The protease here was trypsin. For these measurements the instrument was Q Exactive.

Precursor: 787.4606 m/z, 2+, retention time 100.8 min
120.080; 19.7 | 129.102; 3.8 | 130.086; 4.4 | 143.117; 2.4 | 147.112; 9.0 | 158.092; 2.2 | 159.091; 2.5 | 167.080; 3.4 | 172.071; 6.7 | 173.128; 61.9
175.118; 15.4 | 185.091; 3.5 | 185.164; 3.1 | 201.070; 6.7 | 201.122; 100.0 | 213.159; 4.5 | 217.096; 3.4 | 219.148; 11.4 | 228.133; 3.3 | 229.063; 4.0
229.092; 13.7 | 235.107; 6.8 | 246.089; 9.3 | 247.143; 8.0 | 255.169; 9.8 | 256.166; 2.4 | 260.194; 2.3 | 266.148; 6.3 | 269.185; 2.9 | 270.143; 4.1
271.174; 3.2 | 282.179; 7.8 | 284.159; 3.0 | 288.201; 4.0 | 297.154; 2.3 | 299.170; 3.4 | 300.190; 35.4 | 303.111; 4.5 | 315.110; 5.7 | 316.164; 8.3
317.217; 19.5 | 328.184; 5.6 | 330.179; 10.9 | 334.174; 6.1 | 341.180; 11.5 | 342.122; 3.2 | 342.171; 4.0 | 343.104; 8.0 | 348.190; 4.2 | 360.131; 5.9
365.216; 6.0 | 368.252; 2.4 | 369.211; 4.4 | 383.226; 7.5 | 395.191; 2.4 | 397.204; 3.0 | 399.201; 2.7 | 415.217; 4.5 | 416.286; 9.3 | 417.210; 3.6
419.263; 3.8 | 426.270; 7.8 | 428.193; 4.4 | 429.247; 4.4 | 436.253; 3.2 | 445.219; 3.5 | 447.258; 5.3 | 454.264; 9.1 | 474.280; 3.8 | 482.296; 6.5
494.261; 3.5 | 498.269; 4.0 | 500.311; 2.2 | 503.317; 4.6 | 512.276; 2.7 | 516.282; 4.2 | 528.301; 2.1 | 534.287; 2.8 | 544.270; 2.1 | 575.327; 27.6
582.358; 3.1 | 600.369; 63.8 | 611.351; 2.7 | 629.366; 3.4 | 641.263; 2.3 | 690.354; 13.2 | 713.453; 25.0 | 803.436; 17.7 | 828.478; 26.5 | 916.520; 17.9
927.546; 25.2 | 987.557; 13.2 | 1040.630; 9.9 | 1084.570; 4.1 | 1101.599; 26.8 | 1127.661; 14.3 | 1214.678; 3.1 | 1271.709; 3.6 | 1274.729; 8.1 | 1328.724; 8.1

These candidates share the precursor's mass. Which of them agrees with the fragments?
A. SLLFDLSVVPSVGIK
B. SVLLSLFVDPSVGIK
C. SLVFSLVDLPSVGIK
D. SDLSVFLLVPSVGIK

SLVFSLVDLPSVGIK, candidate C. Count the b and y ions that match: 7 for A, 9 for B, 16 for C and 6 for D.

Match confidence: confident, 99%
Peaks accounted for: 120.080 = imm(F); 129.102 = y1-H2O; 130.086 = y1-NH3; 147.112 = y1; 167.080 = int. PS-H2O; 173.128 = a2; 185.091 = int. PS; 185.164 = int. LV-CO; 201.122 = b2; 213.159 = int. LV; 217.096 = int. FS-H2O; 219.148 = int. VF-CO; 235.107 = int. FS; 247.143 = int. VF; 260.194 = y2; 266.148 = int. PSV-H2O; 282.179 = b3-H2O; 284.159 = int. PSV; 300.190 = b3; 316.164 = int. VFS-H2O; 317.217 = y3; 328.184 = int. LVD; 330.179 = int. FSL-H2O; 334.174 = int. VFS; 341.180 = int. PSVG; 348.190 = int. FSL; 415.217 = int. SLVD; 416.286 = y4; 419.263 = a4; 429.247 = b4-H2O; 447.258 = b4; 454.264 = int. PSVGI; 503.317 = y5; 516.282 = b5-H2O; 534.287 = b5; 582.358 = y6-H2O; 600.369 = y6; 629.366 = b6-H2O; 713.453 = y7; 828.478 = y8; 927.546 = y9; 1040.630 = y10; 1127.661 = y11; 1274.729 = y12
Looks chimeric with: MNGGINALLDTWIR, 2+, precursor 787.41. Ions: 175.118 = y1; 246.089 = b2; 288.201 = y2; 303.111 = b3; 360.131 = b4; 474.280 = y3; 575.327 = y4; 690.354 = y5; 803.436 = y6; 916.520 = y7; 987.557 = y8; 1101.599 = y9; 1214.678 = y10; 1271.709 = y11; 1328.724 = y12